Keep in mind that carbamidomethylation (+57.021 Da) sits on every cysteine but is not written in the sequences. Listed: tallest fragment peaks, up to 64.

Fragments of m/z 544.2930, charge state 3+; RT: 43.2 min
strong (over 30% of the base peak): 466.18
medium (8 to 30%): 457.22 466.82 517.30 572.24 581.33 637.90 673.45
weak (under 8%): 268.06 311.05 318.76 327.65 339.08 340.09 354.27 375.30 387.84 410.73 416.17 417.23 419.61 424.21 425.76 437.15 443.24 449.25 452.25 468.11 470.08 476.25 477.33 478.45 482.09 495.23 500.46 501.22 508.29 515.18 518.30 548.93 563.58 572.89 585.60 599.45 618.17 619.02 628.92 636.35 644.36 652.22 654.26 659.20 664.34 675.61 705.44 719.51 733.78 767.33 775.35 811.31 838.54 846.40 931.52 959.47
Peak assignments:
416.17	y4
517.30	y5 +T
654.26	y6 +H
477.33	y9²⁺ +DAL
581.33	y11²⁺ +AH
637.90	y12²⁺ +L
673.45	y13²⁺ +A
572.24	y11-H2O²⁺
268.06	b3-H2O
339.08	b4-H2O
417.23	y4 isotope
518.30	y5 isotope
Possible sequences:
- EGVALAHDALHTGLAR: 0.99
Calculated mass: 1629.8587 Da
Matched intensity: 30%
Bonds covered: 7 of 15
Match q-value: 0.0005
Order not shown by the fragments: E1-V3, A6-H7, D8-L10, G13-R16

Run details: Proteins were subjected to digestion with trypsin. Fragment tolerance: 0.5 m/z.